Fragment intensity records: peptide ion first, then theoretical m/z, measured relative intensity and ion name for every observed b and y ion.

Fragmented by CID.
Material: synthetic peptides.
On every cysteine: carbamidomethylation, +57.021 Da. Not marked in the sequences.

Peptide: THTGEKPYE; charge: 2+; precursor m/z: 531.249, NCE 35
199.095[3] "b4++"
239.114[561] "b2"
268.639[1] "y4++"
311.124[16] "y2"
333.161[2] "y5++"
340.162[132] "b3"
376.190[2] "b7++"
397.183[4] "b4"
408.177[139] "y3"
412.195[6] "y7++"
457.722[226] "b8++"
480.725[179] "y8++"
526.226[7] "b5"
536.271[10] "y4"
654.321[94] "b6"
665.314[26] "y5"
722.336[354] "y6"
751.373[13] "b7"
823.383[1000] "y7"
914.437[30] "b8"

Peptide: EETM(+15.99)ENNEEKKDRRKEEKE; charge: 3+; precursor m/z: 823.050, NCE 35
259.092[15] "b2"
276.155[45] "y2"
360.140[26] "b3"
405.198[65] "y3"
487.773[1000] "y7++"
534.241[41] "y4"
545.286[156] "y8++"
609.333[75] "y9++"
625.746[15] "b10++"
662.336[23] "y5"
673.381[243] "y10++"
737.902[475] "y11++"
747.307[299] "b12++"
802.424[982] "y12++"
859.445[206] "y13++"
903.408[21] "b14++"
916.466[684] "y14++"
974.538[119] "y7"
980.988[415] "y15++"
993.347[45] "b8"
1031.977[199] "b16++"
1096.498[161] "b17++"
1105.029[396] "y17++"
1493.606[68] "b12"

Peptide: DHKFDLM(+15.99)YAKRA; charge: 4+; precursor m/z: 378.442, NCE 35
127.050[1] "b2++"
149.101[1] "y4+++"
187.629[8] "y3++"
191.098[12] "b3++"
203.455[4] "y5+++"
215.099[20] "b5+++"
223.148[26] "y4++"
246.156[81] "y2"
252.467[8] "y6+++"
253.093[228] "b2"
264.632[107] "b4++"
290.162[117] "y7+++"
304.679[131] "y5++"
322.145[353] "b5++"
374.251[7] "y3"
378.197[11] "y6++"
378.687[11] "b6++"
379.839[1] "b9+++"
381.188[23] "b3"
420.225[604] "y10+++"
422.538[5] "b10+++"
434.739[1000] "y7++"
445.288[164] "y4"
452.205[126] "b7++"
465.912[147] "y11+++"
474.571[33] "b11+++"
492.253[483] "y8++"
528.257[63] "b4"
533.737[135] "b8++"
565.787[124] "y9++"
569.255[2] "b9++"
608.352[121] "y5"
629.834[9] "y10++"
633.303[1] "b10++"
643.283[13] "b5"
711.353[1] "b11++"
755.387[7] "y6"
756.367[9] "b6"
868.471[1] "y7"
903.403[1] "b7"
983.498[1] "y8"